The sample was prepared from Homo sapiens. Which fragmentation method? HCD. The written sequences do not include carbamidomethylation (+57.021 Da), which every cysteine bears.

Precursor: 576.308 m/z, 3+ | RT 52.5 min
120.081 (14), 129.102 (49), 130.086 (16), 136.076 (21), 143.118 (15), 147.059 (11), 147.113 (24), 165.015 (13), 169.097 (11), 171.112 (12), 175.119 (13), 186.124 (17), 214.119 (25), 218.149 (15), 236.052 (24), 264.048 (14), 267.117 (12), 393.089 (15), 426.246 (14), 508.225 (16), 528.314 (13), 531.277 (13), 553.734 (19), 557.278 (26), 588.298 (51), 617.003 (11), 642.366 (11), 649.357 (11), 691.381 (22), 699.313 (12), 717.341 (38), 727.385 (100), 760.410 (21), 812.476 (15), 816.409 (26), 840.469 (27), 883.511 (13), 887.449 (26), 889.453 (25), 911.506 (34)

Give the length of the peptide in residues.
Residue count: 19.

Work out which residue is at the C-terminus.
Residue: lysine (K).

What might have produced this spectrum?
#1 RGAGTGGLGLAVEGPSEAK | 0.99

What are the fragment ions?
147.113 y1, 218.149 y2, 531.277 y5, 588.298 y6, 717.341 y7, 816.409 y8, 887.449 y9, 557.278 b7, 727.385 b9, 840.469 b10, 911.506 b11, 129.102 y1-H2O, 130.086 y1-NH3, 812.476 a10, 883.511 a11, 143.118 internal-GL-CO, 171.112 internal-GL

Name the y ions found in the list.
y1, y2, y5, y6, y7, y8 and y9.

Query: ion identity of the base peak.
The signal at m/z 727.385 is annotated b9: the first 9 residues (RGAGTGGLG), charge 1+.

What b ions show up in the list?
b7, b9, b10 and b11.